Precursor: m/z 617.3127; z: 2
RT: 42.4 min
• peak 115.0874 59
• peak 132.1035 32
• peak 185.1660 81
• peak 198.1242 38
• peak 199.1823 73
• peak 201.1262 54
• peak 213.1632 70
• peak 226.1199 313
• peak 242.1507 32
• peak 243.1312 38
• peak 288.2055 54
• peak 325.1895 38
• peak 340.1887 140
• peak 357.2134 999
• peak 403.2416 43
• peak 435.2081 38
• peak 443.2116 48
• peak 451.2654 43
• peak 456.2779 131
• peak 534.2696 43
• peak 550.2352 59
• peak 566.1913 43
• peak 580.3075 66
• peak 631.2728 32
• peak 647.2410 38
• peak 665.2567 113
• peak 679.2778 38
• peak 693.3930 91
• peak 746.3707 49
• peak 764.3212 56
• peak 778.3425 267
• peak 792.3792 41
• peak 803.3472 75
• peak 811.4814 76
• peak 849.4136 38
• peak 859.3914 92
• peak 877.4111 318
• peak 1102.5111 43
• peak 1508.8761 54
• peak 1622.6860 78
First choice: VLDDMGFVPQI
Match confidence: high, 99%
Calculated monoisotopic mass: 1232.6111 Da | Mass error: -0.2 ppm | Matched intensity: 68% | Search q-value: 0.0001 | Taxon: Actinidia chinensis | Precursor neutral mass: 1232.611 Da | Residues whose order the peaks leave open: V1-L2, M5-G6, P9-Q10
Fragment matches:
132.1035,y1
185.1660,a2
198.1242,PQ-28 internal
213.1632,b2
226.1199,PQ internal
242.1507,y2-18
243.1312,y2-17
340.1887,y3-17
357.2134,y3
435.2081,MGFV internal
443.2116,b4
456.2779,y4
631.2728,b6
778.3425,b7
849.4136,a8
859.3914,b8-18
877.4111,b8
1102.5111,b10

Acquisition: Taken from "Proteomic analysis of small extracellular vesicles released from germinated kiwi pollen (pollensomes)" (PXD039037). Organism of origin: Actinidia chinensis. The sample: material: extracellular vesicles from pollen; treatment: germinated pollen; medium: germination medium (10% sucrose, boric acid, calcium nitrate). Enzymatic digestion was performed using trypsin. Measured on TripleTOF 6600.